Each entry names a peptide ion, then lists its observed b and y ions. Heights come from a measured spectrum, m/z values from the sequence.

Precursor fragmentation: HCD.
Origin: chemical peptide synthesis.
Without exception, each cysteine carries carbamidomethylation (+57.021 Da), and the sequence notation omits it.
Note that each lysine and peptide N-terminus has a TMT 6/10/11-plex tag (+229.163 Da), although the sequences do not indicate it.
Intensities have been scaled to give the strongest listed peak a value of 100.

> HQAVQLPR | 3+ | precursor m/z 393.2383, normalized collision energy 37
136.589	2	y2²⁺
175.119	29	y1
184.118	18	b1²⁺
193.132	8	y3²⁺
248.147	90	b2²⁺
272.172	36	y2
283.666	23	b3²⁺
333.200	2	b4²⁺
367.229	100	b1
385.256	20	y3
397.230	2	b5²⁺
495.288	45	b2
513.314	53	y4
566.325	24	b3
612.383	26	y5
665.393	6	b4
683.420	11	y6
793.452	2	b5

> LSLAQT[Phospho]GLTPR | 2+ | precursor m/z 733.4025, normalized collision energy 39
175.119	57	y1
272.172	95	y2
343.254	100	b1
373.219	32	y3
430.286	85	b2
486.303	5	y4
543.325	55	y5
614.407	69	b4
742.466	42	b5

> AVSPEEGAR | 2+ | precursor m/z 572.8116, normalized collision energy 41
175.119	100	y1
301.207	64	b1
303.178	59	y3
400.276	18	b2
432.220	54	y4
487.308	55	b3
658.315	15	y6
713.403	60	b5
745.348	21	y7
899.467	33	b7